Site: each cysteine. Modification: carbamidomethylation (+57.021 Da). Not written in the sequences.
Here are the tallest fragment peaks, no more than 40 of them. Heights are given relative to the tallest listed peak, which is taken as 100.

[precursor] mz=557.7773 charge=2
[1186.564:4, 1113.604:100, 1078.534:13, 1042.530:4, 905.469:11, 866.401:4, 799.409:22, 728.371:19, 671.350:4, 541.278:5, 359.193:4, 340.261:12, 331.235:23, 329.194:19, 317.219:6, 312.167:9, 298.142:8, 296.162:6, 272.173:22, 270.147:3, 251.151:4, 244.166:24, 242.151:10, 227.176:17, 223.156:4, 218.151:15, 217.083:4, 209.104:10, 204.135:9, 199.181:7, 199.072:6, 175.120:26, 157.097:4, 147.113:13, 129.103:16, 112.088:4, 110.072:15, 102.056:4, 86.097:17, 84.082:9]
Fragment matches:
102.056	a(1)+
112.088	R-NH3 immonium
175.120	y(1)+
199.072	b(2)-H2O+
217.083	b(2)+
298.142	b(3)-H2O+
671.350	y(6)+
728.371	y(7)+
799.409	y(8)+
Potential peptides: {"ESVAGNPAVDR": "99%"}
PTMs: none
Calculated monoisotopic mass: 1113.5415 Da
Precursor mass error: -1.3 ppm
Matched intensity: 19%
Backbone bonds with an ion: 5 of 10
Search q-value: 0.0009
Source protein: Polyketide cyclase / dehydrase and lipid transport (SRIMR7_32495, A0ABY3Z9U3)
Protein's organism: Streptomyces rimosus
Precursor neutral mass: 1113.540 Da
Order not fixed by the main ion series: E1-S2, N6-D10

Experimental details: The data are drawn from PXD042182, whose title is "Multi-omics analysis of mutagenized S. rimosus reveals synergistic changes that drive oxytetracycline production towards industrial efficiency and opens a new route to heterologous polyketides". The sample was sourced from Streptomyces rimosus subsp. rimosus. Conditions of this sample: material: cells. The proteins underwent trypsin digestion. Tandem mass spectra were obtained on Q Exactive HF. The software merged each recognised isotope cluster into one peak at charge 1.